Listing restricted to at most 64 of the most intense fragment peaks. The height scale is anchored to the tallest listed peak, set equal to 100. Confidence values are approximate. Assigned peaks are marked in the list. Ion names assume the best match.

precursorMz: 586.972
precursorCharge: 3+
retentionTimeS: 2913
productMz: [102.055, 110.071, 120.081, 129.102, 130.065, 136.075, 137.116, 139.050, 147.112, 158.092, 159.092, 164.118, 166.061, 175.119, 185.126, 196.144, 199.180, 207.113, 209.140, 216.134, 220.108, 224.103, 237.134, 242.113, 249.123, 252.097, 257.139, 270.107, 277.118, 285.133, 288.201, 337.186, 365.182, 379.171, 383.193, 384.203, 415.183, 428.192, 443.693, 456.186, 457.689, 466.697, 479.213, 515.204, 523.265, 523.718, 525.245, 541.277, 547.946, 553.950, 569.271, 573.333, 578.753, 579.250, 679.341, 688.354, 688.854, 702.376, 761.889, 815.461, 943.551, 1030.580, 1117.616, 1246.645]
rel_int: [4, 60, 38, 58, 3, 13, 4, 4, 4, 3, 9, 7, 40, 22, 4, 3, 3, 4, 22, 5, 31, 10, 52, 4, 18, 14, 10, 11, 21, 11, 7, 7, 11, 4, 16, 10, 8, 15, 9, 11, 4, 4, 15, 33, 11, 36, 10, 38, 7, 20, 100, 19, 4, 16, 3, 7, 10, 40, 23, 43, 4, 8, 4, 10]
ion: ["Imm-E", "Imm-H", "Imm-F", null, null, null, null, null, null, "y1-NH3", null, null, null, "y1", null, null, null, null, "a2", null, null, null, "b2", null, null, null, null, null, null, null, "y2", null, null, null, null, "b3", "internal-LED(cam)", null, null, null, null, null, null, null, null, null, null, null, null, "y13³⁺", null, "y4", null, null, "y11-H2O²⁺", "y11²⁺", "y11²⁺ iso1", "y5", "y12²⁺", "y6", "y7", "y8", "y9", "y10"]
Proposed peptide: VHFEESSKLED(cam)LLR (0.70)
Measured neutral mass: 1757.894 Da

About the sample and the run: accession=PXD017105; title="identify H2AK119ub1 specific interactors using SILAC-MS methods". organism=Homo sapiens. Sample conditions: strain: HEK293T; material: nuclear extract pull-down; extract: mononucleosome pull-down, in-gel digest; bait: H2AK119ub1 mononucleosome and unmodified H2A mononucleosome mixed. The enzyme used for digestion was trypsin. Precursors were fragmented using HCD; instrument: Q Exactive.